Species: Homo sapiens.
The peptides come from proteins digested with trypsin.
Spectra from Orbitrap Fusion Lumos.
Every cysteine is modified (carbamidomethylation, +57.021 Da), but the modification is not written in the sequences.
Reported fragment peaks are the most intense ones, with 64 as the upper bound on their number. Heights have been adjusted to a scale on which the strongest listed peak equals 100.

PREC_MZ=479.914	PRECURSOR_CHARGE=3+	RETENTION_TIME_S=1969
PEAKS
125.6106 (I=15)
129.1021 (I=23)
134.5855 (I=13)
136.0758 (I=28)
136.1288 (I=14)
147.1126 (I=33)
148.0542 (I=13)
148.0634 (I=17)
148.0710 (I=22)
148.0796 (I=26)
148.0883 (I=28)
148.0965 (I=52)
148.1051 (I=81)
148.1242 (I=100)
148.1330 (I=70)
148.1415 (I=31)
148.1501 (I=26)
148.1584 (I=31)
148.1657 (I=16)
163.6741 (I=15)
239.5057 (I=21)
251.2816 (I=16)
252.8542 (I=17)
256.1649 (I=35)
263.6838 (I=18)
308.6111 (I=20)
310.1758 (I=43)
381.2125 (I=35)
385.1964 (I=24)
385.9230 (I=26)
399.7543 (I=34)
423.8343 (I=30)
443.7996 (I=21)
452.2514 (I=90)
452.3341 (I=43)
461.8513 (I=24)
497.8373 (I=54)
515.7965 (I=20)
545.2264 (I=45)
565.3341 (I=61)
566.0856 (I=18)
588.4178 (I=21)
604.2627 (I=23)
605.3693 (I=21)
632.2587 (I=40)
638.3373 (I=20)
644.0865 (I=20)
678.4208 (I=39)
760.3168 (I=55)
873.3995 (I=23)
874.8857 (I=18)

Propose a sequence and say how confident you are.
NRNCSQLIAAYK
Probability: 0.99

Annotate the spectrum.
147.1126: y1 | 310.1758: y2 | 381.2125: y3 | 452.2514: y4 | 565.3341: y5 | 678.4208: y6 | 385.1964: b3 | 545.2264: b4 | 632.2587: b5 | 760.3168: b6 | 873.3995: b7 | 129.1021: y1-18 | 604.2627: a5 | 256.1649: int IAA | 136.0758: immonium Y

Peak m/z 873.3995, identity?
At m/z 873.3995: b7, corresponding to the first 7 residues (NRNCSQL), charge 1+.

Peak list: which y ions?
y1, y2, y3, y4, y5 and y6.

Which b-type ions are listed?
b3, b4, b5, b6 and b7.

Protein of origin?
E3 ubiquitin-protein ligase HECTD1 (HECTD1, Q9ULT8), residues 1941 to 1952.